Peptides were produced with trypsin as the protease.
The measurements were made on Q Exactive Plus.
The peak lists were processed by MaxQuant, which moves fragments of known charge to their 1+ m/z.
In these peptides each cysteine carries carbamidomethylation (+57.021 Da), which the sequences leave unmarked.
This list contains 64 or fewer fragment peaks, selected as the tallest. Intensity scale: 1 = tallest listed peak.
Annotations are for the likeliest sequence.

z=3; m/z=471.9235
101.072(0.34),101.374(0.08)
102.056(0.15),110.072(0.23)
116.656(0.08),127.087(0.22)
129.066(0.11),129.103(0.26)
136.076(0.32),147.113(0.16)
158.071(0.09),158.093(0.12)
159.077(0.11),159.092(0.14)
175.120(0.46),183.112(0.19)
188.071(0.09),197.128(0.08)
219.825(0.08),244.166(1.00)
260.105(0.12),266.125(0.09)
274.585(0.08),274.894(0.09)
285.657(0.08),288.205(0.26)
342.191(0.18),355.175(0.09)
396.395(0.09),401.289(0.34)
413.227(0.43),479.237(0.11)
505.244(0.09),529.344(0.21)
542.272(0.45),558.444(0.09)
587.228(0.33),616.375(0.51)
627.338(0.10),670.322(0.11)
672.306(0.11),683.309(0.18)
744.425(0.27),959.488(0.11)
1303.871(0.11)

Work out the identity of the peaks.
101.072 imm. Q
102.056 imm. E
158.093 y1-NH3
175.120 y1
288.205 y2
342.191 b3
401.289 y3
413.227 b4
529.344 y4
542.272 b5
616.375 y5
670.322 b6
744.425 y6

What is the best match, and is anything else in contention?
- RGQAEQQSQLLR (near certain)

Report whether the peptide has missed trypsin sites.
Yes: after R1 (1 in all).

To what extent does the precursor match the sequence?
By calculation the m/z is 471.9234, which means an error of +0.2 ppm.

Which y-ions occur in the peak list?
y1, y2, y3, y4, y5 and y6.

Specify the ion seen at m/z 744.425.
Ion: y6. m/z: 744.425. Corresponds to the last 6 residues (QSQLLR), charge 1+.